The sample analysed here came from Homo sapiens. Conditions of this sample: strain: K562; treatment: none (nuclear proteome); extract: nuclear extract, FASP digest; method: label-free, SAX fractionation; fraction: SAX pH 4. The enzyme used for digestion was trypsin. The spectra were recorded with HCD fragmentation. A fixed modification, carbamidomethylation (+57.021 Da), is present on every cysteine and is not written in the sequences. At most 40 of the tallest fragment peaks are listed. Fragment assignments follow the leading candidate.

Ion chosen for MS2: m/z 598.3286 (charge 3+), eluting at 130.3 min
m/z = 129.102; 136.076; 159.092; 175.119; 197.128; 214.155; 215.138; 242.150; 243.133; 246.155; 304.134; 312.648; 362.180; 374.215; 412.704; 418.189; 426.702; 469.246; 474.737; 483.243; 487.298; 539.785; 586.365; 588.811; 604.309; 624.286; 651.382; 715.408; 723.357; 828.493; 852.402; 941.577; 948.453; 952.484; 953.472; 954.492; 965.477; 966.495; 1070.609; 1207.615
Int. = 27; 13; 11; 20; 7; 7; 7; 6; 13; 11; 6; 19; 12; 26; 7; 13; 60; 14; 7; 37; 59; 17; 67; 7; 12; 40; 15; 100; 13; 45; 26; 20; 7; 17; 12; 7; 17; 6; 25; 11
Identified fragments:
- y(1), 175.119
- y(2), 246.155
- y(3), 374.215
- y(4), 487.298
- y(5), 586.365
- y(6), 715.408
- y(7), 828.493
- y(8), 941.577
- y(9), 1070.609
- b(5), 624.286
- b(5)^2, 312.648
- b(6), 723.357
- b(6)^2, 362.180
- b(7), 852.402
- b(7)^2, 426.702
- b(8), 965.477
- b(8)^2, 483.243
- b(9)^2, 539.785
- b(10), 1207.615
- b(10)^2, 604.309
- b(5)-NH3^2, 304.134
- b(7)-NH3^2, 418.189
- b(8)-NH3, 948.453
- b(8)-NH3^2, 474.737
- internal-LQ-CO, 214.155
- internal-EL-CO, 215.138
- internal-LQ, 242.150
- internal-EL, 243.133
- immonium W, 159.092
Top hit: KDWGHVELLEVLQAR
Estimated confidence: high
PTMs: none
Calculated monoisotopic mass: 1791.9632 Da
Matched intensity: 84%
Backbone bonds with an ion: 10 of 14
Source protein: DNA-directed RNA polymerase, mitochondrial (POLRMT, O00411)
Position in protein: 55-69
Organism: Homo sapiens
Measured neutral mass: 1791.964 Da
Order taken from the database: K1-H5